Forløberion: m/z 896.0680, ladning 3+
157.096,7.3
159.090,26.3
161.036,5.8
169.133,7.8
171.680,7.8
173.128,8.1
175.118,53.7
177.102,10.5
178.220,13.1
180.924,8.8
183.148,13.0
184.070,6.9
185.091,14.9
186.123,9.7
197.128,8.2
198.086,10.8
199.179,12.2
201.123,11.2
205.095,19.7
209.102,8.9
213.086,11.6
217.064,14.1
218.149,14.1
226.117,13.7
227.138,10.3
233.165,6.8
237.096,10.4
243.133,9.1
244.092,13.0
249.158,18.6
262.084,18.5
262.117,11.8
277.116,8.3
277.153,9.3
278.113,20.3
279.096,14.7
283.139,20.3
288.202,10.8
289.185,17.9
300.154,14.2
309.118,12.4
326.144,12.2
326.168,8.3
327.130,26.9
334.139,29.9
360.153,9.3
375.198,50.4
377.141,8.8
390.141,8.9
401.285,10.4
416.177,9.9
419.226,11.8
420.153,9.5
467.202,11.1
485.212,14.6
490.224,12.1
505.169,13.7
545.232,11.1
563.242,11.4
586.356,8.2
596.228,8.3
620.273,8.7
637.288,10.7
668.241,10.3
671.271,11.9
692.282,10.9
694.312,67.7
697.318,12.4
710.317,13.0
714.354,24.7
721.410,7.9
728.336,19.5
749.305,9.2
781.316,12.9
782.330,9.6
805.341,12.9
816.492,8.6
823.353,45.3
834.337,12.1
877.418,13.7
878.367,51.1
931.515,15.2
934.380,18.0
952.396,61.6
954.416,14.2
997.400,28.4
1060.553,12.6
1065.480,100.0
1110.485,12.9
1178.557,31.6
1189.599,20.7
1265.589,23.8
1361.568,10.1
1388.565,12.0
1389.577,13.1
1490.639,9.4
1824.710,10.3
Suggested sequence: M(ox)NQDYIKPDNWSIIEEGFDAER (99%)
Calculated monoisotopic mass: 2685.2017 Da
Precursor error: -7.3 ppm
Intensity explained: 41%
Protein: Candidate maltose phosphorylase Glycoside hydrolase family 65 (Fjoh_1401, A5FK38)
Protein's organism: Flavobacterium johnsoniae
Precursor neutral mass: 2685.182 Da
Residues the ladder does not order: M1-N2, Y5-I6, K7-W11, A20-E21
Ions assigned:
| m/z | ion |
|---|---|
| 159.090 | Imm-W |
| 175.118 | y1 |
| 198.086 | b2-CH4SO |
| 262.084 | b2 |
| 326.144 | b3-CH4SO |
| 327.130 | internal-PDN |
| 334.139 | internal-EGF |
| 375.198 | y3 |
| 390.141 | b3 |
| 490.224 | y4 |
| 505.169 | b4 |
| 637.288 | y5 |
| 694.312 | y6 |
| 781.316 | b6 |
| 805.341 | y7-H2O |
| 823.353 | y7 |
| 934.380 | y8-H2O |
| 952.396 | y8 |
| 1065.480 | y9 |
| 1178.557 | y10 |
| 1265.589 | y11 |
| 1490.639 | b12-H2O |

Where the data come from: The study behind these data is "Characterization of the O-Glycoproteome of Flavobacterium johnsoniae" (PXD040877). Organism: Flavobacterium johnsoniae UW101. Recorded for this sample: strain: UW101; material: soluble fraction; extract: SDS-PAGE gel bands, trypsin digest. Proteins were proteolysed with trypsin. Note that the instrument was Orbitrap Fusion Lumos.